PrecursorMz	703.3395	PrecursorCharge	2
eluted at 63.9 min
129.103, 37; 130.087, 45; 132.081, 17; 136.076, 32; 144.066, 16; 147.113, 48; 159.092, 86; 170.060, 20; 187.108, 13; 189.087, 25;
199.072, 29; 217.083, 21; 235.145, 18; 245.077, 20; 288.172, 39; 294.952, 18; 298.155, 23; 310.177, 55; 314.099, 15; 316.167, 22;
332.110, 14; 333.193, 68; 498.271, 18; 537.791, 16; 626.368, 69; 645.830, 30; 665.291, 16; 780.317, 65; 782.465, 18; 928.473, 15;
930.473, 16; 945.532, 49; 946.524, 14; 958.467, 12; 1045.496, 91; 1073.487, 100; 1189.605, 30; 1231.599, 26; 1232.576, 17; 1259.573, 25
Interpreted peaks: {"129.103": "y1-H2O", "130.087": "y1-NH3", "136.076": "imm. Y", "147.113": "y1", "159.092": "imm. W", "189.087": "a2", "199.072": "b2-H2O", "217.083": "b2", "245.077": "int. DE", "314.099": "b3-H2O", "316.167": "y2-NH3", "332.110": "b3", "333.193": "y2", "537.791": "y8²⁺", "626.368": "y5", "645.830": "y10²⁺", "780.317": "b6", "782.465": "y6", "945.532": "y7", "1045.496": "a9", "1073.487": "b9", "1189.605": "y9", "1259.573": "b10"}
First choice: DTDEYRPPVWK
Estimated confidence: very high
PTMs: none | Chemical formula: C64H92N16O20 | Precursor mass error: -2.1 ppm | Bonds covered: 8 of 10 | Neutral mass: 1404.664 Da | Stretches of unproven order: P7-V9

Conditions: The sample analysed here came from Homo sapiens. Fragmentation | HCD.